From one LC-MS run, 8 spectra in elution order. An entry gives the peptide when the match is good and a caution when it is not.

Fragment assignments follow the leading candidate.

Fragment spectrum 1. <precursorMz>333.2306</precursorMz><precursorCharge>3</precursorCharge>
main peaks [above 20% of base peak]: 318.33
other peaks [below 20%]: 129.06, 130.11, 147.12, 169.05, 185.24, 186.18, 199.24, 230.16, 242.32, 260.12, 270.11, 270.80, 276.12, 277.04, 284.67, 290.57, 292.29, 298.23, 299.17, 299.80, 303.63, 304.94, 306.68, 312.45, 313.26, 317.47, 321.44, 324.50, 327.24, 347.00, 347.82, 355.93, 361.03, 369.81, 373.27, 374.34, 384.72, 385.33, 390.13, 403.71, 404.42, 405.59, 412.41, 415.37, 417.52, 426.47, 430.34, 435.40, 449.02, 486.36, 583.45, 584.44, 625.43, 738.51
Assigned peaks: 327.24 [precursor-H2O(3+)], 292.29 [y5(2+)], 426.47 [b7(2+)], 373.27 [y3], 384.72 [y6(2+)], 449.02 [y7(2+)], 129.06 [y1-H2O], 369.81 [b6(2+)], 260.12 [y2], 147.12 [y1], 486.36 [y4], 299.80 [y7(3+)], 583.45 [y5], 374.34 [y3+i], 584.44 [y5+i]
Suggested sequence: TKK[Carbamidomethyl]PILLK
Confidence: tentative, 60%
Lower-ranked matches: [Carbamidomethyl]-TKKPILLK (doubtful, 10%); TK[Carbamidomethyl]KPILLK (doubtful, 5%)
Neutral mass: 996.670 Da

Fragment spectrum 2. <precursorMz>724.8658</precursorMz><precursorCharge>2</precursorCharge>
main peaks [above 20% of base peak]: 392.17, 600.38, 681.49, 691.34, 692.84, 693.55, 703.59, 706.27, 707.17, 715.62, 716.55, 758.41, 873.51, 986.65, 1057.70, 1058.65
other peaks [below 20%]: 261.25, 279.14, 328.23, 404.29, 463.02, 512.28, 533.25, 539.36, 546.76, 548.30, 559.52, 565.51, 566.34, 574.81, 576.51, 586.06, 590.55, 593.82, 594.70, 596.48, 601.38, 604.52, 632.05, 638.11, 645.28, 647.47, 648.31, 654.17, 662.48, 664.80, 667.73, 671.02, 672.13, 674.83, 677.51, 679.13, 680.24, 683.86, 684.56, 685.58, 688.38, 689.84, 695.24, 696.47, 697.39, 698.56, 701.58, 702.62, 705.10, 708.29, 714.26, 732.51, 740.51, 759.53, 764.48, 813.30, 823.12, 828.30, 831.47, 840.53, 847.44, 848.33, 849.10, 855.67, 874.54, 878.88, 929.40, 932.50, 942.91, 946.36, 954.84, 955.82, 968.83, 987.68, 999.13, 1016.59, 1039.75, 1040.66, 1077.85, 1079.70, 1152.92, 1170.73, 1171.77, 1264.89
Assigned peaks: 758.41 [y7], 715.62 [precursor-H2O(2+)], 873.51 [y8], 1057.70 [y10], 600.38 [y5], 392.17 [b3], 986.65 [y9], 1058.65 [y10+i], 691.34 [b6], 586.06 [y11(2+)], 874.54 [y8+i], 1170.73 [y11], 759.53 [y7+i], 987.68 [y9+i], 831.47 [b8-H2O], 740.51 [y7-H2O], 601.38 [y5+i], 279.14 [b2], 548.30 [a5], 1171.77 [y11+i]
Suggested sequence: M[Oxidation]MIALDGTPNK[Carbamidomethyl]GK
Confidence: doubtful, 30%
Lower-ranked matches: M[Oxidation]MIALDGTPNKGK[Carbamidomethyl] (doubtful, 25%); MM[Oxidation]IALDGTPNK[Carbamidomethyl]GK (doubtful, 15%)
Neutral mass: 1447.717 Da

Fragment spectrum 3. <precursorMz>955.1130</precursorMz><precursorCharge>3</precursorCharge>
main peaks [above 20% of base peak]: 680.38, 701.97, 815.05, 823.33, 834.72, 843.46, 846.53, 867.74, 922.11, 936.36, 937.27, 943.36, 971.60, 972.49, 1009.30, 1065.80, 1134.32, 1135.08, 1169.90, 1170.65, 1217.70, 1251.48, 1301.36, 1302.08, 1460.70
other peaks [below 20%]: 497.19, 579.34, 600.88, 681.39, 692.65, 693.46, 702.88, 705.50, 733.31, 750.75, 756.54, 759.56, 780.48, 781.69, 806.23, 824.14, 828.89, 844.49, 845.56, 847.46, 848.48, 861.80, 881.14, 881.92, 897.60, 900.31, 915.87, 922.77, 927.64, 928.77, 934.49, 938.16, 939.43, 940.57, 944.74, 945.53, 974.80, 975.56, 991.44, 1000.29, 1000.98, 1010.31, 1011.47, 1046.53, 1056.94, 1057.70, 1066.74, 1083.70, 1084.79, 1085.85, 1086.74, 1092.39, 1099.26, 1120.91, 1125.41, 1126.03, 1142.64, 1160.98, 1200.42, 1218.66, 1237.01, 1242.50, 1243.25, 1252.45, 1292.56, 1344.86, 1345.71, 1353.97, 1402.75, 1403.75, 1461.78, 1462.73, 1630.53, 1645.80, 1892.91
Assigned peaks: 1301.36 [y22(2+)], 1134.32 [b19-H2O(2+) or y19(2+)], 1065.80 [y18(2+)], 1251.48 [y21(2+)], 1009.30 [y17(2+)], 701.97 [y12(2+)], 843.46 [y7], 834.72 [y21(3+)], 971.60 [y8], 1169.90 [y20(2+)], 846.53 [b7], 680.38 [y6], 1302.08 [b22(2+)], 972.49 [y8+i], 823.33 [y14(2+) or b14-H2O(2+)], 733.31 [b6], 844.49 [y7+i], 759.56 [y13(2+)], 600.88 [y10(2+) or b10-H2O(2+)], 780.48 [y20(3+)], 847.46 [b7+i], 1237.01 [b21(2+)], 1083.70 [b18-H2O(2+)], 1402.75 [y12], 579.34 [y5], 1403.75 [y12+i], 681.39 [y6+i], 1892.91 [b16], 1645.80 [y14]
Suggested sequence: VYVYAHLKQ[Deamidated]DQDTTNDKYTGMESR
Confidence: tentative, 60%
Lower-ranked matches: VYVYAHLKQDQ[Deamidated]DTTNDKYTGMESR (doubtful, 15%); VYVYAHLKQDQDTTN[Deamidated]DKYTGMESR (doubtful, 15%)
Neutral mass: 2862.317 Da

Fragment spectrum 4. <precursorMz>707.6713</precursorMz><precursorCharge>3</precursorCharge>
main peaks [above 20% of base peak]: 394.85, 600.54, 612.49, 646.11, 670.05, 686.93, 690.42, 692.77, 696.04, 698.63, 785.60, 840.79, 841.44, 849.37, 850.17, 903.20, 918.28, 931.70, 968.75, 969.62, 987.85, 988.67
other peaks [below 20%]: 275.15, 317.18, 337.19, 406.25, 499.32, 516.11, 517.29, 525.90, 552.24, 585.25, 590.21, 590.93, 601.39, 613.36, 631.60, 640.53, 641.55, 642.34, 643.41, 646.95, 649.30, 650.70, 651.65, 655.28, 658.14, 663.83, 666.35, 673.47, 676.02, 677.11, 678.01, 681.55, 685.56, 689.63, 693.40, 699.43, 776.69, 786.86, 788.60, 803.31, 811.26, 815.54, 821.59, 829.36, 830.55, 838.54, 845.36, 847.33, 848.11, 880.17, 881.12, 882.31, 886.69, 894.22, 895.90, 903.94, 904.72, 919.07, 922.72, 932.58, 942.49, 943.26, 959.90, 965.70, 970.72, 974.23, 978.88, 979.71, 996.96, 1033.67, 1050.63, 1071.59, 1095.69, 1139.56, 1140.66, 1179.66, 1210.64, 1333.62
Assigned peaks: 968.75 [y16(2+)], 646.11 [y16(3+)], 918.28 [y15(2+)], 931.70 [b16(2+)], 987.85 [b17(2+)], 612.49 [y15(3+)], 903.20 [b15(2+)], 394.85 [y7(2+)], 849.37 [y14(2+)], 785.60 [y13(2+)], 525.90 [y9(2+)], 829.36 [b7], 337.19 [y6(2+)], 552.24 [b5], 317.18 [y3], 673.47 [y6], 406.25 [b4-H2O or b7-H2O(2+)], 942.49 [b8], 1050.63 [y9], 590.21 [y10(2+)], 1179.66 [y10], 1071.59 [b9], 838.54 [b14(2+)], 666.35 [b6], 830.55 [b7+i], 517.29 [y5], 788.60 [y7], 499.32 [y5-H2O], 811.26 [b7-H2O], 649.30 [b6-NH3], 1333.62 [b11]
Suggested sequence: [Carbamidomethyl]-GATHQNYIEFDDRAEGIK
Confidence: tentative, 50%
Lower-ranked matches: GATH[Carbamidomethyl]QNYIEFDDRAEGIK (doubtful, 10%)
Neutral mass: 2119.992 Da

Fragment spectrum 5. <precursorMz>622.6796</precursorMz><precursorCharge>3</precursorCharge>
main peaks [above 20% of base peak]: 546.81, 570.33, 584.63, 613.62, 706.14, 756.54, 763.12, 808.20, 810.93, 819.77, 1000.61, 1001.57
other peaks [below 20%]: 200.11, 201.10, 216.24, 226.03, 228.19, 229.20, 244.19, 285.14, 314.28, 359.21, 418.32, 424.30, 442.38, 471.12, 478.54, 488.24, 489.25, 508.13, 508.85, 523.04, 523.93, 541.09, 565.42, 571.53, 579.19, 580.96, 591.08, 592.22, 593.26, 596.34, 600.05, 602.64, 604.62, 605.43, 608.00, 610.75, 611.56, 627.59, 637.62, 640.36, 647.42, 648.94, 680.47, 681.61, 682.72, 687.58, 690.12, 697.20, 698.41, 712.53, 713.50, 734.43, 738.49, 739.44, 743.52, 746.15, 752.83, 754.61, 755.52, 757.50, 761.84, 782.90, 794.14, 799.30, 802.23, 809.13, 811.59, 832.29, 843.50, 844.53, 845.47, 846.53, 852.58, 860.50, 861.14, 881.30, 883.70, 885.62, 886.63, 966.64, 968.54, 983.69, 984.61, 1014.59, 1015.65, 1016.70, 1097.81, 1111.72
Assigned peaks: 819.77 [y13(2+)], 763.12 [y12(2+)], 584.63 [y14(3+) or b9(2+)], 546.81 [y13(3+)], 706.14 [y11(2+)], 570.33 [y5], 810.93 [b13(2+)], 508.13 [b12(3+)], 201.10 [a2], 648.94 [b10(2+)], 983.69 [b8], 698.41 [y6], 593.26 [b5], 314.28 [a3], 580.96 [y9(2+)], 984.61 [b8+i], 442.38 [y7(2+)], 571.53 [y5+i]
Suggested sequence: DIINHLNYK[Carbamidomethyl]QPQVVK
Confidence: leaning, 75%
Neutral mass: 1865.017 Da

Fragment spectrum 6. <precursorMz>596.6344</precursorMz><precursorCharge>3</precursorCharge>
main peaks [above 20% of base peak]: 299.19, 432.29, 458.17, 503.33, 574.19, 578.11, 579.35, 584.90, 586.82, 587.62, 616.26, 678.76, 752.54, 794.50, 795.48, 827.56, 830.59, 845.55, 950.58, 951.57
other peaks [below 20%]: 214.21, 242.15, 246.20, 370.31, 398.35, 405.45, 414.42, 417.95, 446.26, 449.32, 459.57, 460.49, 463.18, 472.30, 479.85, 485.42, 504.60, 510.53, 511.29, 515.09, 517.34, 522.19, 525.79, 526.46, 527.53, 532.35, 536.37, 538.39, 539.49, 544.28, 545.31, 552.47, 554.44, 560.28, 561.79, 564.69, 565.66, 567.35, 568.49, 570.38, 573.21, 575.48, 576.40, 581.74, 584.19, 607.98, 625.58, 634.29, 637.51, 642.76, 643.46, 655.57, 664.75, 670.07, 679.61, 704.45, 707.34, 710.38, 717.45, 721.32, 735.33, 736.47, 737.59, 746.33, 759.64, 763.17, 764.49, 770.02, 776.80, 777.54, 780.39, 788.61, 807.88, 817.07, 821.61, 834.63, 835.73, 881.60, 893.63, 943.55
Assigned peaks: 587.62 [y12(2+)], 845.55 [y9], 586.82 [b12(2+)], 503.33 [y5], 432.29 [y4], 707.34 [b15(2+)], 717.45 [y7], 821.61 [b17(2+)], 536.37 [b11(2+)], 472.30 [b9(2+) or a5], 479.85 [y10(2+)], 777.54 [y16(2+)], 643.46 [b13(2+)], 943.55 [b9], 788.61 [y8], 246.20 [y2]
Suggested sequence: AYGAHNN[Deamidated]TLGATLAGEVK
Confidence: tentative, 50%
Lower-ranked matches: AYGAHN[Deamidated]NTLGATLAGEVK (tentative, 45%)
Neutral mass: 1786.881 Da

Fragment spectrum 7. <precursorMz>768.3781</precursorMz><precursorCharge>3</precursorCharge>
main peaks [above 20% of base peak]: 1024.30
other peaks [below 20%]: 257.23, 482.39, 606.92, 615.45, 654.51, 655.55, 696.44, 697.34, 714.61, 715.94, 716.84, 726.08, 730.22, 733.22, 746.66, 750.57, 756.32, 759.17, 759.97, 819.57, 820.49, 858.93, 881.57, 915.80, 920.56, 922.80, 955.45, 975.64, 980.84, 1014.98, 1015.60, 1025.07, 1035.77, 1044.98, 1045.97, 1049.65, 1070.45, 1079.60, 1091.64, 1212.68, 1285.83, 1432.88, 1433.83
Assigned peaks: 1024.30 [y18(2+)], 714.61 [y6-H2O], 1014.98 [y18-H2O(2+)], 920.56 [y8], 257.23 [b2], 1212.68 [y10], 1091.64 [b10]
Suggested sequence: [Carbamidomethyl]-AKPSTLTDGYYETSIHSFTK
Confidence: tentative, 60%
Lower-ranked matches: AK[Carbamidomethyl]PSTLTDGYYETSIHSFTK (doubtful, 15%)
Neutral mass: 2302.112 Da

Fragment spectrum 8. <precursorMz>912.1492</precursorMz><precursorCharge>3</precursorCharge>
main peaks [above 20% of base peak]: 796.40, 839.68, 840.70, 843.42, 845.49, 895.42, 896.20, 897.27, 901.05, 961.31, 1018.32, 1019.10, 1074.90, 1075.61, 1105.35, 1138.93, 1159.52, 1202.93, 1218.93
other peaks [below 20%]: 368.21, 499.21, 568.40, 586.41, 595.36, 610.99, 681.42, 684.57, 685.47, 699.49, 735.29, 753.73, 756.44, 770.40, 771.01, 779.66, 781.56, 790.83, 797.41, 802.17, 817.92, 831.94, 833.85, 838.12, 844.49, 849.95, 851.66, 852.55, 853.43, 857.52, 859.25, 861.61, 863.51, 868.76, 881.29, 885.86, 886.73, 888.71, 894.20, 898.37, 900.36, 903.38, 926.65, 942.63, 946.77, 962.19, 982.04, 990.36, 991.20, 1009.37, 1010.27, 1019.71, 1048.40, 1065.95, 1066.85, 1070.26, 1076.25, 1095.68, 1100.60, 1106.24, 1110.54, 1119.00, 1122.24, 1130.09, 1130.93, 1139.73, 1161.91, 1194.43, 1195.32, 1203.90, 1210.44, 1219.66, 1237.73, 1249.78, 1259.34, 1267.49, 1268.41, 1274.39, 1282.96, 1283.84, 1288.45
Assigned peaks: 1018.32 [y17(2+)], 1074.90 [y18(2+)], 1138.93 [y19(2+)], 961.31 [y16(2+)], 845.49 [y21(3+)], 1202.93 [y20(2+)], 610.99 [y10(2+)], 1267.49 [y21(2+)], 684.57 [y11(2+)], 595.36 [y4], 735.29 [y12(2+)], 699.49 [b6], 681.42 [b6-H2O], 586.41 [b5], 926.65 [b8], 1070.26 [b19(2+)]
Suggested sequence: SLEQQLNIEPITFPEKGVDRYEK with an M+1 precursor
Confidence: tentative, 55%
Lower-ranked matches: SLEQQLN[Deamidated]IEPITFPEKGVDRYEK (doubtful, 35%)
Neutral mass: 2733.426 Da (M+1 peak)

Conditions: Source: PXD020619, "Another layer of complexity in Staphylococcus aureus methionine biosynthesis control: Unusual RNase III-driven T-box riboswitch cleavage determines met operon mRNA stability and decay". Sample species: Staphylococcus aureus subsp. aureus str. Newman. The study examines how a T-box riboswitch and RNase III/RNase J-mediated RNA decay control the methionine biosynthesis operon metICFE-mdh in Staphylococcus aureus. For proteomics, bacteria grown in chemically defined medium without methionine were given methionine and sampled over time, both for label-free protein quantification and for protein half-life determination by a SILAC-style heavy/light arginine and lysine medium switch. Sample details: strain: Newman; material: cells; medium: chemically defined medium without methionine; treatment: methionine addition after methionine deprivation; dose: 10 mM methionine; time: 240 min after methionine addition; method: Orbitrap Elite, label-free. Protease used: trypsin. The method of fragmentation was CID. MS2 resolution: low (0.5 m/z tolerance).